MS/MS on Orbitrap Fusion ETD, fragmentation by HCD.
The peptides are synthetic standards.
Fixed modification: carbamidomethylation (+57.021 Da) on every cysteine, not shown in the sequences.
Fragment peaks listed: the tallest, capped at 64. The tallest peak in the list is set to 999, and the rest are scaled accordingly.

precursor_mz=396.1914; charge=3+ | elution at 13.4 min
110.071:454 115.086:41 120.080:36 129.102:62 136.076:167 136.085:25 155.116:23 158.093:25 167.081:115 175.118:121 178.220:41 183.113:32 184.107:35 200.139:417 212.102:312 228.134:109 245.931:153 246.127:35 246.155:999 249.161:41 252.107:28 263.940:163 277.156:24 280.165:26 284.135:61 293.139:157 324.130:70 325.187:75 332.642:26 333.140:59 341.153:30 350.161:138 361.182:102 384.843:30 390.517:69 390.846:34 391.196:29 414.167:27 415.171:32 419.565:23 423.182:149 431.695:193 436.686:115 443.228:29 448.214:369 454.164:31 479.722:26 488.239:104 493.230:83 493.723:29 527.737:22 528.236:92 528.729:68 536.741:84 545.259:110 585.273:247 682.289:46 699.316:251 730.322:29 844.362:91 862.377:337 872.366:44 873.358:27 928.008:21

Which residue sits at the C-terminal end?
Arginine, R.

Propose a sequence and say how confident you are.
{"PNIYNHSDAR": "very strong, 99%"}

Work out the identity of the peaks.
y1 175.12; y2 246.16; y3 361.18; y4 448.21; y5 585.27; y5(2+) 293.14; y6 699.32; y6(2+) 350.16; y7 862.38; y7(2+) 431.70; y9(2+) 545.26; b2 212.10; b3 325.19; y1-NH3 158.09; y5-H2O(2+) 284.14; y6-NH3 682.29; y6-H2O(2+) 341.15; y7-H2O 844.36; y7-NH3(2+) 423.18; y8-NH3(2+) 479.72; y9-NH3(2+) 536.74; a2 184.11; precursor-NH3(3+) 390.52; int(NI-CO) 200.14; int(NI) 228.13; int(IY-CO) 249.16; int(NH) 252.11; int(IY) 277.16; int(NIY) 391.20; int(YNH) 415.17; int(NHSD) 454.16; H immonium 110.07; Y immonium 136.08; precursor-NH3(3+) M+1 390.85